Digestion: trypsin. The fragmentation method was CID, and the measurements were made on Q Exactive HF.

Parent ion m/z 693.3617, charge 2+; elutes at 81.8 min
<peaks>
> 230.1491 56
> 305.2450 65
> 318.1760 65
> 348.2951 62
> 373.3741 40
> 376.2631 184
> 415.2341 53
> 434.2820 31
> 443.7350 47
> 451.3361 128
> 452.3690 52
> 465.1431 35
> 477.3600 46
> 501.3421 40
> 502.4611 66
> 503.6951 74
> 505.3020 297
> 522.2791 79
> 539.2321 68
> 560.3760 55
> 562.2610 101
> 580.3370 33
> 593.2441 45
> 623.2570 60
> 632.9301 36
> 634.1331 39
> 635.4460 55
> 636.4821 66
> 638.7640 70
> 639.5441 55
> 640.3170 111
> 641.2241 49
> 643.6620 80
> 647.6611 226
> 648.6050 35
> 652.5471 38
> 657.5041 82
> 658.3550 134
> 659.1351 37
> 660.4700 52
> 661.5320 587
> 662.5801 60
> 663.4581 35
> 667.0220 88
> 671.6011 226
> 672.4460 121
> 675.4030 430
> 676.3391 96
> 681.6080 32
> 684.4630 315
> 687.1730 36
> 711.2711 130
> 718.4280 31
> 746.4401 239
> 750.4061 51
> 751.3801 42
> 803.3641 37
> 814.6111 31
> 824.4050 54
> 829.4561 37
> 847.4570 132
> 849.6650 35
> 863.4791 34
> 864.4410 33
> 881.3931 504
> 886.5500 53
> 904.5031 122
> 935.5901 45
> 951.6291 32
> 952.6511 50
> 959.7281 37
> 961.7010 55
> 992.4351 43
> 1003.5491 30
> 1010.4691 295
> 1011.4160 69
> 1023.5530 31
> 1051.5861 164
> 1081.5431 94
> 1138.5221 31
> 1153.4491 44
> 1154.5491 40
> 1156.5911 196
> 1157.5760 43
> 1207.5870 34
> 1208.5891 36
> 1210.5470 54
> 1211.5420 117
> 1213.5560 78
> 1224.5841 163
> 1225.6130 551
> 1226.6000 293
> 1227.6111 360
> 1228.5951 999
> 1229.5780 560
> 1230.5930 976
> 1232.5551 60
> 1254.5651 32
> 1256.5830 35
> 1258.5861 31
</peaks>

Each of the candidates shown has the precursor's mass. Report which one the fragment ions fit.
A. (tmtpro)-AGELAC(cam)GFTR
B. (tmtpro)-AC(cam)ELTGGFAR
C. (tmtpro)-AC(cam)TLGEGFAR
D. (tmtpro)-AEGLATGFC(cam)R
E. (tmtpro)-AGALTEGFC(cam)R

It's D: (tmtpro)-AEGLATGFC(cam)R.

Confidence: 99%
Fragment assignments: 376.2631 b(1), 505.3020 b(2), 539.2321 y(4), 623.2570 y(5)-NH3, 675.4030 b(4), 746.4401 b(5), 824.4050 y(7), 829.4561 b(6)-H2O, 847.4570 b(6), 904.5031 b(7), 992.4351 y(9)-H2O, 1010.4691 y(9), 1051.5861 b(8)